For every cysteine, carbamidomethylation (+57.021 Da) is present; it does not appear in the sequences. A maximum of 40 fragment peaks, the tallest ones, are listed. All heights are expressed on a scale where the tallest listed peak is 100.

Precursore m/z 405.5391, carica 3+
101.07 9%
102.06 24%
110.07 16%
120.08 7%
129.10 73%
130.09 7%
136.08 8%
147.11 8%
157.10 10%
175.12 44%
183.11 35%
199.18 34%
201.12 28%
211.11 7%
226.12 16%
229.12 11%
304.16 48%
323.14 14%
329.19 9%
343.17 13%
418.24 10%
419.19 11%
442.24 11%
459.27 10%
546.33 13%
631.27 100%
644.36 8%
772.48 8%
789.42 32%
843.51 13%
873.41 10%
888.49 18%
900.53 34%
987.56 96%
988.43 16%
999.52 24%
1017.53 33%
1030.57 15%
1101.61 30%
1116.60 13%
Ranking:
- LIDNKPDDER - high
Mods: none
Elemental formula: C50H83N15O20
Source protein: Small GTPase (Tb11.01.6670, Q381T2)
Location: 8-17
Protein's organism: Trypanosoma brucei
Observed mass: 1213.595 Da
Order taken from the database: N4-K5, P6-D7
Annotated peaks:
101.07 9% "?"
102.06 24% "immonium E"
110.07 16% "?"
120.08 7% "?"
129.10 73% "?"
130.09 7% "?"
136.08 8% "?"
147.11 8% "?"
157.10 10% "?"
175.12 44% "y1"
183.11 35% "?"
199.18 34% "a2"
201.12 28% "?"
211.11 7% "?"
226.12 16% "?"
229.12 11% "?"
304.16 48% "y2"
323.14 14% "?"
329.19 9% "?"
343.17 13% "?"
418.24 10% "?"
419.19 11% "y3"
442.24 11% "?"
459.27 10% "?"
546.33 13% "?"
631.27 100% "y5"
644.36 8% "?"
772.48 8% "?"
789.42 32% "?"
843.51 13% "?"
873.41 10% "y7"
888.49 18% "?"
900.53 34% "?"
987.56 96% "?"
988.43 16% "y8"
999.52 24% "?"
1017.53 33% "?"
1030.57 15% "?"
1101.61 30% "?"
1116.60 13% "?"

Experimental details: The sample was taken from Trypanosoma brucei. Conditions of this sample: material: cells; time: bloodstream form. Protease: trypsin. Run on Q Exactive. These are deconvoluted peaks, so an ion of higher charge, the precursor included, can appear at its 1+ m/z.